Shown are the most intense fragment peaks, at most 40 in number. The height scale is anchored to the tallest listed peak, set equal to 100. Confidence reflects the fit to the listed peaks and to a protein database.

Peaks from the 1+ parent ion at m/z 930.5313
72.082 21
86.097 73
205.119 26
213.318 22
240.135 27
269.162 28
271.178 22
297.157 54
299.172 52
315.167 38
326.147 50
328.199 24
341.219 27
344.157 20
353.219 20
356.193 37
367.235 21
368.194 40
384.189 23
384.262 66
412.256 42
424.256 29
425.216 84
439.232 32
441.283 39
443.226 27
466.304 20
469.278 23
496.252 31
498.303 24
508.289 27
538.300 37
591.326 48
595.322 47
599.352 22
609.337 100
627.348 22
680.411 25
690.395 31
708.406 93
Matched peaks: 205.119: y2; 341.219: b4; 412.256: b5; 469.278: b6; 627.348: b8; 508.289: b7-H2O; 609.337: b8-H2O; 708.406: b9-H2O; 384.262: a5; 441.283: a6; 599.352: a8; 299.172: internal-LGAG; 315.167: internal-GGTV; 72.082: imm V; 86.097: imm L/I
Call: GLLGAGGTVSV, 0.99
PTMs: none
Formula: C40H71N11O14
Calculated mass: 929.5182 Da
Explained intensity: 45%
Bond coverage: 5 of 10
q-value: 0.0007
Organism: Homo sapiens
Measured neutral mass: 929.524 Da

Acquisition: Organism: Homo sapiens. Conditions of this sample: strain: HAP1; material: cultured cells; extract: HLA class I immunopeptides (W6/32 immunoprecipitation). Was there a digestion step? No, the peptides were measured without protease treatment. Fragment spectra were generated by HCD and measured on Q Exactive HF.